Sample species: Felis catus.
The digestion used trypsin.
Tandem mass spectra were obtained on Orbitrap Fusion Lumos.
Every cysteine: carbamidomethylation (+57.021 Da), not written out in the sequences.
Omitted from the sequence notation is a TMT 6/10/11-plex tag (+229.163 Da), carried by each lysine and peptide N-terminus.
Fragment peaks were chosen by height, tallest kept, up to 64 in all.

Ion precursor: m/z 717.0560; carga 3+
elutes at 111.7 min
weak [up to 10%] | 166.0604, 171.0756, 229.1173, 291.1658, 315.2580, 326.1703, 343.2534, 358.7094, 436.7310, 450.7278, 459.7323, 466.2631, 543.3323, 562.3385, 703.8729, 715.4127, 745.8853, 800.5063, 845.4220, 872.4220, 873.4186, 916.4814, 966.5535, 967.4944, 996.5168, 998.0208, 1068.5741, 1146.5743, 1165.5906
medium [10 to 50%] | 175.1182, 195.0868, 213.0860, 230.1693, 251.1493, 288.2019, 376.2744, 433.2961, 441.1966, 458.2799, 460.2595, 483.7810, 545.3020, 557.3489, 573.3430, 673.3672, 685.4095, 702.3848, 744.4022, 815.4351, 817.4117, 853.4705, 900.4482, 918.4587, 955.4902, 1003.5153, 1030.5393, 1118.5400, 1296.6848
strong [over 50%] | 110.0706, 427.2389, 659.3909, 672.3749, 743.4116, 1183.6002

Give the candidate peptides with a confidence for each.
IDVDAPDIDIHGPEGK
Assignment confidence: 99%
Lower-ranked matches: none found

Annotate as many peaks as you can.
mz,ion
110.0706,imm(H)
195.0868,internal-HG
213.0860,internal-PD
229.1173,internal-DI
230.1693,intact tag
251.1493,internal-IH
315.2580,a1
326.1703,internal-PDI
343.2534,b1
358.7094,y5^2+
376.2744,y1
427.2389,y6^2+
433.2961,y2
441.1966,internal-PDID
458.2799,b2
483.7810,y7^2+
557.3489,b3
562.3385,y3
659.3909,y4
672.3749,b4
703.8729,y11^2+
715.4127,a5
743.4116,b5
745.8853,b12^2+
853.4705,y6
955.4902,b7
966.5535,y7
1068.5741,b8
1165.5906,b9-H2O
1183.6002,b9
1296.6848,b10